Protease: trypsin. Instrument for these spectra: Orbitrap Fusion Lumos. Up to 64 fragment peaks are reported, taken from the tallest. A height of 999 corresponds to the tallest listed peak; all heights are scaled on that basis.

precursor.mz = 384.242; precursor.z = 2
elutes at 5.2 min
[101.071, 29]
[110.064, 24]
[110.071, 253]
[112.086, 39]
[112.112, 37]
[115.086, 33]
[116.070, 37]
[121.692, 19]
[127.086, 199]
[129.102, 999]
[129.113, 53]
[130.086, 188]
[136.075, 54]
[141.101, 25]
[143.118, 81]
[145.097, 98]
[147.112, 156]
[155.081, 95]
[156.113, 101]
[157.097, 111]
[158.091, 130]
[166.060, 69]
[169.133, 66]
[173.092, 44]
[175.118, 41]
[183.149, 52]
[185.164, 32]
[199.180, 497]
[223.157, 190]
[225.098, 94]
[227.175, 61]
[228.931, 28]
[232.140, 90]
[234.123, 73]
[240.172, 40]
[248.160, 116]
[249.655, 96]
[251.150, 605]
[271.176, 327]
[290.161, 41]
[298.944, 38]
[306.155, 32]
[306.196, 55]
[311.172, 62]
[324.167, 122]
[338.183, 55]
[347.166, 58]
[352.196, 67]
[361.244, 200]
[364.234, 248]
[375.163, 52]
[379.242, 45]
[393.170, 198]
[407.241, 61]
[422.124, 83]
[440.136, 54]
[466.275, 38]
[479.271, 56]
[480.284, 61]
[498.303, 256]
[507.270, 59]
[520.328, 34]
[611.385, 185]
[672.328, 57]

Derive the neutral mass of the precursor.
Result 766.469 Da; calc: (m/z − 1.00728) × 2.

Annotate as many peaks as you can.
y1 at 147.112; y2 at 248.160; y3 at 361.244; y4 at 498.303; y4²⁺ at 249.655; y5 at 611.385; y5²⁺ at 306.196; b2 at 157.097; b4 at 407.241; b5 at 520.328; y1-NH3 at 130.086; a2 at 129.102; a4 at 379.242; int. HLT at 352.196; int. IHL at 364.234; H immonium at 110.071

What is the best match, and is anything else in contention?
GVIHLTK - 99%

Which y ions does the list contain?
y1, y2, y3, y4 and y5.

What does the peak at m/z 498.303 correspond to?
That peak, m/z 498.303, is y4: the last 4 residues (HLTK), charge 1+.

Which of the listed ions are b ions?
b2, b4 and b5.

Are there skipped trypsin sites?
It has none.